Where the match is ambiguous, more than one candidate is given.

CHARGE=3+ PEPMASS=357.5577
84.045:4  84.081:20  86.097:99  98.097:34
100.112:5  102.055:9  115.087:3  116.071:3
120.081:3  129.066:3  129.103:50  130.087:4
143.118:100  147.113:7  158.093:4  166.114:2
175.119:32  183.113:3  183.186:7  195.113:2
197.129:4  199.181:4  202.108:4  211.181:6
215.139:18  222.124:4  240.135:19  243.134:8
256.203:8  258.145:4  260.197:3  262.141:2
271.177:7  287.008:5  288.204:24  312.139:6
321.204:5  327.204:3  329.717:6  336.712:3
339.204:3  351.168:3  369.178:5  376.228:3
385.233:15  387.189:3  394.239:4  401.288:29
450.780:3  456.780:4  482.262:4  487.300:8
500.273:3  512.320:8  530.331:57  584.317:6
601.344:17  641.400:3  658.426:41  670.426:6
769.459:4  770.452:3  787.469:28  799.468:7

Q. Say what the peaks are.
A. immonium E-H2O at 84.045 | immonium K-NH3 at 84.081 | immonium L/I at 86.097 | immonium E at 102.055 | y1-NH3+ at 158.093 | y1+ at 175.119 | int(EI-CO) at 215.139 | int(KE-H2O) at 240.135 | int(EI) at 243.134 | a2+ at 256.203 | int(KE) at 258.145 | y2+ at 288.204 | y5-NH3++ at 321.204 | y5++ at 329.717 | int(EKE-H2O) at 369.178 | int(EKE) at 387.189 | y6++ at 394.239 | y3+ at 401.288 | int(EKEI) at 500.273 | y4-H2O+ at 512.320 | y4+ at 530.331 | y5-NH3+ at 641.400 | y5+ at 658.426 | y6-H2O+ at 769.459 | y6-H2O+ isotope at 770.452 | y6+ at 787.469

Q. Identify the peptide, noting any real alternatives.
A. [+42.0106]-LKEKEILR - very high, 99%

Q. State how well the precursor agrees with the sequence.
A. m/z calculated: 357.5571. Resulting error: +1.6 ppm.

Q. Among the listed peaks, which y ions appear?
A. y1, y2, y3, y4, y5 and y6.

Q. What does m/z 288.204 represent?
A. The ion y2+ gives the peak at m/z 288.204; it corresponds to the last 2 residues (LR), charge 1+.